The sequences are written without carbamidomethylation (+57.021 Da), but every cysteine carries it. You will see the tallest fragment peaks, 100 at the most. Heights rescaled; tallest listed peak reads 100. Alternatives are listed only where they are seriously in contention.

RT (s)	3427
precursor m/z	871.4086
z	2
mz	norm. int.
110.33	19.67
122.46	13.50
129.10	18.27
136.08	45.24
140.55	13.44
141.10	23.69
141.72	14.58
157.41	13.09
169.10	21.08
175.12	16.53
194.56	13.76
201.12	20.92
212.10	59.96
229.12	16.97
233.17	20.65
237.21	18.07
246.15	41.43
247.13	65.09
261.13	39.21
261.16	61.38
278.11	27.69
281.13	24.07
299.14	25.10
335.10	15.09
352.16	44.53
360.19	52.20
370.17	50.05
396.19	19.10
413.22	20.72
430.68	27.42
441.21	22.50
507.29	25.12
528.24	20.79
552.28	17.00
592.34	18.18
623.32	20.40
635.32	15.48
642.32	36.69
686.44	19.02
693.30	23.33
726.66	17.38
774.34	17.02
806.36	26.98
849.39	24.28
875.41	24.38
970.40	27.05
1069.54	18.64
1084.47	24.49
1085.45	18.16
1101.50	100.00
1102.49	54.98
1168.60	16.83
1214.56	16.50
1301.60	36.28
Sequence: APNSASIPEHANGSYNL (90%)
PTMs: none
Formula: C74H112N22O27
Calculated mass: 1740.8067 Da
Precursor error: -2.3 ppm
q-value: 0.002
Ions assigned: 136.08 [Imm-Y], 141.10 [a2], 169.10 [b2], 229.12 [y2-NH3], 246.15 [y2], 281.13 [int PNS-H2O], 299.14 [int PNS], 352.16 [b4-H2O], 370.17 [b4], 413.22 [a5], 441.21 [b5], 528.24 [b6], 623.32 [b7-H2O], 875.41 [y8], 1084.47 [y10-NH3], 1101.50 [y10]

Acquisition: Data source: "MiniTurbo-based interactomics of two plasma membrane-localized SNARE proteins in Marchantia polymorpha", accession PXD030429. Material from Marchantia polymorpha was analysed. The proteins had been digested by trypsin. Setup: Q Exactive, HCD.